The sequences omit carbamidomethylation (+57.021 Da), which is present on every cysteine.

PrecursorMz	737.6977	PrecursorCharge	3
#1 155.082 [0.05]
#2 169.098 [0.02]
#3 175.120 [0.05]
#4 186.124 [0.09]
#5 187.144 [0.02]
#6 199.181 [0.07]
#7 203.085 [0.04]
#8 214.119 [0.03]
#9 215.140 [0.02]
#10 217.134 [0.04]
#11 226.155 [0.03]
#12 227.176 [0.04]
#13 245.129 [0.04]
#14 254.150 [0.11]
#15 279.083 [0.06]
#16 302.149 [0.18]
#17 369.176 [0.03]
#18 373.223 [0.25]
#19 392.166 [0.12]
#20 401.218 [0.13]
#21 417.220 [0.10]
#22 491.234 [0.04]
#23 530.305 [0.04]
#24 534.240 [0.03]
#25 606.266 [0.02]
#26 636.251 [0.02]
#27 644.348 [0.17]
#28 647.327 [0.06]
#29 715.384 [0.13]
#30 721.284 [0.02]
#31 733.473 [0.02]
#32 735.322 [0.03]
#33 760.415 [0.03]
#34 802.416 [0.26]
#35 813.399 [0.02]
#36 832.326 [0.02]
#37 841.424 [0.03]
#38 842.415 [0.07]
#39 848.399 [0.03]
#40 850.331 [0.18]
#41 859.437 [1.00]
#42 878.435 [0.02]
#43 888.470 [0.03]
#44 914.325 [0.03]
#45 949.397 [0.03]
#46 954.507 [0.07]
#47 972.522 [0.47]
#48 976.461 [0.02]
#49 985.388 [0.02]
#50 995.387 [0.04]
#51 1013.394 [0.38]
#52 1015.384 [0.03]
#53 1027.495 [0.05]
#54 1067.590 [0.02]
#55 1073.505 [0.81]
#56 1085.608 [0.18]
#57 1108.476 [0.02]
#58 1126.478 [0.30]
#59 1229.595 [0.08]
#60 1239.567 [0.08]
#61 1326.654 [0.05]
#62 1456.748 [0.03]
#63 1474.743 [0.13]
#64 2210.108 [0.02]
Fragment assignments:
* 175.12 = y1
* 417.22 = y3
* 530.31 = y4
* 644.35 = y5
* 715.38 = y6
* 802.42 = y7
* 859.44 = y8
* 972.52 = y9
* 1085.61 = y10
* 279.08 = b2
* 392.17 = b3
* 491.23 = b4
* 606.27 = b5
* 721.28 = b6
* 850.33 = b7
* 1013.39 = b8
* 1126.48 = b9
* 1239.57 = b10
* 841.42 = y8-H2O
* 842.42 = y8-NH3
* 954.51 = y9-H2O
* 1067.59 = y10-H2O
* 832.33 = b7-H2O
* 949.40 = b8-CH4SO
* 995.39 = b8-H2O
* 1108.48 = b9-H2O
* 199.18 = internal II-CO
* 227.18 = internal II
Call: M[Oxidation]MIVDDEYIIIGSANINQR
Assignment confidence: 70%
Lower-ranked matches: MM[Oxidation]IVDDEYIIIGSANINQR (prob. 25%)
These differ only in where the modification sits.
Observed mass: 2210.071 Da

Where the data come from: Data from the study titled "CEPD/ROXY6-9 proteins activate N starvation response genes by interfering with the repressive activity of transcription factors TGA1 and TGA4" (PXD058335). Material from Arabidopsis thaliana was analysed. Experimental condition: strain: Col-0; material: root; treatment: biotin 150 µM, 1 h; extract: streptavidin pull-down of biotinylated proteins. The enzyme used for digestion was trypsin. Instrument = Q Exactive HF. Fragment peaks have been charge-reduced to 1+ wherever their charge could be determined.